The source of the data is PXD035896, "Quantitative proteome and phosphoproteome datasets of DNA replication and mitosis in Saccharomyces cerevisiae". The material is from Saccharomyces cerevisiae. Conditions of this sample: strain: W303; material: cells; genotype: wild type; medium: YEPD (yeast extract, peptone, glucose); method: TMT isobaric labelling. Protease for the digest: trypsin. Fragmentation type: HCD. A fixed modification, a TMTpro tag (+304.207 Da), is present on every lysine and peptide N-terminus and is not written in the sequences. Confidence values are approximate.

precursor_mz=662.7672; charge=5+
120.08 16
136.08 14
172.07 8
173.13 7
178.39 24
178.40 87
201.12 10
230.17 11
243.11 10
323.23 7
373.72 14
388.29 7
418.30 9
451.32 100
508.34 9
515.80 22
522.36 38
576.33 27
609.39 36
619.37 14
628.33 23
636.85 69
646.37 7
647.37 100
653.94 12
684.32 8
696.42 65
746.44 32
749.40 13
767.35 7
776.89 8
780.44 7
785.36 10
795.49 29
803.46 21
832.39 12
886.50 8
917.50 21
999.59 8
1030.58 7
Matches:
1) VDGAVGNLGNAIEVTEDGSIVTVVSSAK, probable
Modified residues: only the fixed ones
Monoisotopic mass: 3308.7961 Da
Explained intensity: 56%
Backbone bonds with an ion: 11 of 27
Peak assignments: 451.32 y1; 522.36 y2; 609.39 y3; 696.42 y4; 795.49 y5; 576.33 b3; 647.37 b4; 746.44 b5; 803.46 b6; 917.50 b7; 1030.58 b8; 619.37 a4; 172.07 internal-GN; 173.13 internal-VT-CO; 201.12 internal-VT; 243.11 internal-GNA